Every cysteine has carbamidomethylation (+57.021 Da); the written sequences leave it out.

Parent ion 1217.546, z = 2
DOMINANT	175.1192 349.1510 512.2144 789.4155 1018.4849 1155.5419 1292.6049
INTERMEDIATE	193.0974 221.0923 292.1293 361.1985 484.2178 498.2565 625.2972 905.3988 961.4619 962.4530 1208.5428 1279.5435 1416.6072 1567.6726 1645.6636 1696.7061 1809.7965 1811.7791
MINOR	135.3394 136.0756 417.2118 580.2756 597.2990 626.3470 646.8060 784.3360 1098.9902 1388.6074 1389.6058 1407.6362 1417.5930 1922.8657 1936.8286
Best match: GYQYILECDHHGGDYKHWR, probability 99%
Formula: C109H148N32O31S | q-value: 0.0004 | Residues the ladder does not order: G1-Y2, G13-D14
Fragment matches: 136.0756 -> Y immonium | 175.1192 -> y1 | 193.0974 -> a2 | 221.0923 -> b2 | 292.1293 -> internal YQ | 349.1510 -> b3 | 361.1985 -> y2 | 484.2178 -> a4 | 498.2565 -> y3 | 512.2144 -> b4 | 625.2972 -> b5 | 626.3470 -> y4 | 646.8060 -> y10^2 | 784.3360 -> y12^2 | 789.4155 -> y5 | 905.3988 -> y14^2 | 961.4619 -> y7 | 1018.4849 -> y8 | 1098.9902 -> y17-NH3^2 | 1155.5419 -> y9 | 1208.5428 -> precursor-H2O^2 | 1279.5435 -> b10 | 1292.6049 -> y10 | 1388.6074 -> a11 | 1389.6058 -> a11 M+1 | 1407.6362 -> y11 | 1416.6072 -> b11 | 1567.6726 -> y12 | 1645.6636 -> b14 | 1696.7061 -> y13 | 1809.7965 -> y14 | 1922.8657 -> y15 | 1936.8286 -> b16

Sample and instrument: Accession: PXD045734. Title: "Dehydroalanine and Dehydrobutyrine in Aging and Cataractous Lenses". The sample is from Homo sapiens. Conditions of this sample: material: lens fiber cells; extract: urea-soluble fraction; lens region: inner nucleus. Digestion protease: trypsin. How were the spectra acquired? On Q Exactive, using HCD.